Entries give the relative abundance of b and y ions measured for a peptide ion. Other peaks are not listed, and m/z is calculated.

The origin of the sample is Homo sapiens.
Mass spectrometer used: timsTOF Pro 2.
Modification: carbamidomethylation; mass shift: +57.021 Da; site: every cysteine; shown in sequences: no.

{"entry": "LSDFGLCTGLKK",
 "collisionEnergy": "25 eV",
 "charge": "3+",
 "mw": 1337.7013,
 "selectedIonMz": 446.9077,
 "productMz": [275.21, 438.75, 445.31, 512.29, 520.24, 546.36, 569.80, 613.32, 633.32, 706.39, 819.48, 876.50, 951.42, 1023.57],
 "abundance": [56, 60, 36, 83, 63, 55, 64, 64, 30, 73, 23, 100, 31, 39],
 "assignment": ["y2", "y8++", "y4", "y9++", "b5", "y5", "y10++", "y11++", "b6", "y6", "y7", "y8", "b9", "y9"]}

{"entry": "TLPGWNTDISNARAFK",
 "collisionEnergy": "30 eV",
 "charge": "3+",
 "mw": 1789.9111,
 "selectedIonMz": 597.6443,
 "productMz": [294.18, 397.22, 453.76, 521.32, 555.29, 561.80, 592.36, 618.82, 706.40, 711.86, 740.37, 788.90, 793.43, 906.52, 1021.54, 1122.59, 1236.63, 1422.71],
 "abundance": [15, 9, 14, 8, 7, 5, 16, 12, 6, 12, 37, 100, 10, 11, 9, 7, 8, 7],
 "assignment": ["y2", "y7++", "y8++", "y4", "b5", "y10++", "y5", "y11++", "y6", "y12++", "y13++", "y14++", "y7", "y8", "y9", "y10", "y11", "y12"]}

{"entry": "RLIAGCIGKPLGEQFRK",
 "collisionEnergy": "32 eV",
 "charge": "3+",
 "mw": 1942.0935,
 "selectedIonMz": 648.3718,
 "productMz": [454.31, 485.29, 487.77, 533.81, 551.82, 590.36, 618.87, 671.37, 683.39, 707.38, 747.42, 764.40, 784.45, 841.47, 877.49, 894.00, 969.57, 974.54, 1159.66],
 "abundance": [53, 70, 59, 57, 53, 46, 46, 45, 64, 35, 37, 57, 47, 49, 28, 32, 92, 100, 40],
 "assignment": ["b4", "b9++", "y8++", "b10++", "y9++", "b11++", "b12++", "b6", "b13++", "y5", "b14++", "y6", "b7", "b8", "y7", "y16++", "b9", "y8", "y10"]}

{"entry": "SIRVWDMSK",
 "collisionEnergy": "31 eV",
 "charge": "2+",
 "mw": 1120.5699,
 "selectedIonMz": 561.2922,
 "productMz": [234.14, 357.22, 365.19, 456.29, 480.21, 642.37, 666.29, 757.40, 765.36, 888.44, 921.46, 975.47, 1034.55],
 "abundance": [79, 29, 100, 27, 45, 24, 2, 79, 8, 53, 33, 25, 17],
 "assignment": ["y2", "b3", "y3", "b4", "y4", "b5", "y5", "b6", "y6", "b7", "y7", "b8", "y8"]}

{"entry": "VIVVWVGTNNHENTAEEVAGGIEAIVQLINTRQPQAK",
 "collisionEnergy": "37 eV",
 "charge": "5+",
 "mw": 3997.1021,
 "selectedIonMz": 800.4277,
 "productMz": [312.23, 528.30, 597.38, 698.41, 754.95, 790.47, 817.92, 854.99, 911.53, 940.04, 942.51, 968.55, 968.56, 1004.07],
 "abundance": [52, 96, 70, 100, 66, 83, 59, 70, 61, 60, 77, 42, 88, 98],
 "assignment": ["b3", "y9++", "b5", "y12++", "y13++", "y14++", "b15++", "y15++", "y16++", "y17++", "y8", "y18++", "b9", "y19++"]}

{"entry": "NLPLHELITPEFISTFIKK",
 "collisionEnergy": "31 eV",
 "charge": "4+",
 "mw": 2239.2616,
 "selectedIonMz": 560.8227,
 "productMz": [228.13, 605.35, 655.87, 723.44, 836.52, 930.54, 983.59, 1209.69],
 "abundance": [20, 100, 44, 33, 17, 26, 61, 47],
 "assignment": ["b2", "y10++", "y11++", "y6", "y7", "b8", "y8", "y10"]}

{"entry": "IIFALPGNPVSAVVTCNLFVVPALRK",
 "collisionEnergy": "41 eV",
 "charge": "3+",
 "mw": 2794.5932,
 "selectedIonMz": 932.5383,
 "productMz": [227.18, 374.24, 445.28, 487.34, 521.84, 558.36, 584.39, 655.42, 683.46, 709.40, 782.52, 808.47, 826.48, 929.59, 985.57, 1042.59, 1042.68, 1071.10, 1119.62, 1156.72, 1176.17, 1211.69, 1285.22, 1316.75, 1516.87],
 "abundance": [14, 28, 47, 10, 12, 10, 12, 13, 11, 16, 10, 13, 9, 12, 11, 11, 6, 15, 100, 10, 32, 9, 23, 5, 5],
 "assignment": ["b2", "b3", "b4", "y4", "y9++", "b5", "y5", "b6", "y6", "y12++", "y7", "y14++", "b8", "y8", "y18++", "y19++", "y9", "y20++", "y21++", "y10", "y22++", "y23++", "y24++", "y11", "y13"]}

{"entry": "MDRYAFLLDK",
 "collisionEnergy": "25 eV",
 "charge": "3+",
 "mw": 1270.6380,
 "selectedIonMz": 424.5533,
 "productMz": [262.14, 375.22, 488.31, 513.29, 566.24, 570.81, 635.38, 637.28, 706.41, 784.34],
 "abundance": [97, 70, 35, 100, 49, 95, 35, 46, 48, 40],
 "assignment": ["y2", "y3", "y4", "y8++", "b4", "y9++", "y5", "b5", "y6", "b6"]}

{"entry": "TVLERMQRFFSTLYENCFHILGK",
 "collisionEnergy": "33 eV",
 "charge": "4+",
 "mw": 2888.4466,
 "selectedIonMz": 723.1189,
 "productMz": [317.22, 357.72, 430.30, 494.76, 559.28, 567.36, 599.35, 698.36, 714.43, 748.89, 805.43, 874.46, 886.96, 951.48, 988.50, 1117.55],
 "abundance": [100, 41, 49, 52, 50, 37, 9, 62, 39, 65, 56, 28, 47, 32, 51, 5],
 "assignment": ["y3", "y6++", "y4", "y8++", "y9++", "y5", "b5", "b11++", "y6", "b12++", "b13++", "y7", "b14++", "b15++", "y8", "y9"]}

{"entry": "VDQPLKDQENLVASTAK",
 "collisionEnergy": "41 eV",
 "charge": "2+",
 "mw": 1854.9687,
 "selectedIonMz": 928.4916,
 "productMz": [343.16, 440.21, 477.27, 796.42, 803.46, 932.50, 1053.52, 1060.56, 1175.59, 1280.65, 1537.79],
 "abundance": [53, 63, 61, 94, 50, 9, 34, 17, 81, 100, 8],
 "assignment": ["b3", "b4", "y5", "b7", "y8", "y9", "b9", "y10", "y11", "b11", "b14"]}

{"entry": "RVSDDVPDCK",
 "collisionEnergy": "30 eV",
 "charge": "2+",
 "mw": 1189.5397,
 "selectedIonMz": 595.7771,
 "productMz": [307.14, 343.21, 458.24, 519.22, 573.26, 618.29, 672.33, 884.41, 935.38, 1044.44],
 "abundance": [100, 39, 30, 55, 53, 23, 45, 60, 25, 37],
 "assignment": ["y2", "b3", "b4", "y4", "b5", "y5", "b6", "b8", "y8", "b9"]}

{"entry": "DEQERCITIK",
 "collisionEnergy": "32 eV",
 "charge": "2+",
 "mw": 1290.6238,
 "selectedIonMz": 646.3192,
 "productMz": [245.08, 260.20, 361.24, 373.14, 474.33, 502.18, 634.36, 658.28, 790.46, 818.31, 919.50, 931.39, 1032.44, 1047.56, 1145.53],
 "abundance": [31, 63, 84, 39, 67, 15, 32, 36, 19, 59, 27, 43, 17, 20, 100],
 "assignment": ["b2", "y2", "y3", "b3", "y4", "b4", "y5", "b5", "y6", "b6", "y7", "b7", "b8", "y8", "b9"]}

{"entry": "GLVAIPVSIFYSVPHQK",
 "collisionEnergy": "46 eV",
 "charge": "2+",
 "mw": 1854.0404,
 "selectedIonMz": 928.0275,
 "productMz": [270.18, 275.17, 341.22, 454.30, 509.28, 551.36, 608.35, 650.42, 695.38, 737.46, 850.54, 858.45, 997.61, 1005.52, 1118.60, 1205.63, 1304.70, 1401.75, 1514.84, 1585.87, 1684.94],
 "abundance": [71, 33, 61, 100, 77, 46, 40, 7, 35, 19, 4, 26, 29, 26, 20, 20, 50, 41, 18, 7, 8],
 "assignment": ["b3", "y2", "b4", "b5", "y4", "b6", "y5", "b7", "y6", "b8", "b9", "y7", "b10", "y8", "y9", "y10", "y11", "y12", "y13", "y14", "y15"]}

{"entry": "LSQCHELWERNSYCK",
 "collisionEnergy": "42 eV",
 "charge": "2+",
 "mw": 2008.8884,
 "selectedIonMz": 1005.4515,
 "productMz": [307.14, 671.28, 827.38, 956.43, 1255.59],
 "abundance": [100, 89, 20, 10, 95],
 "assignment": ["y2", "y5", "y6", "y7", "y9"]}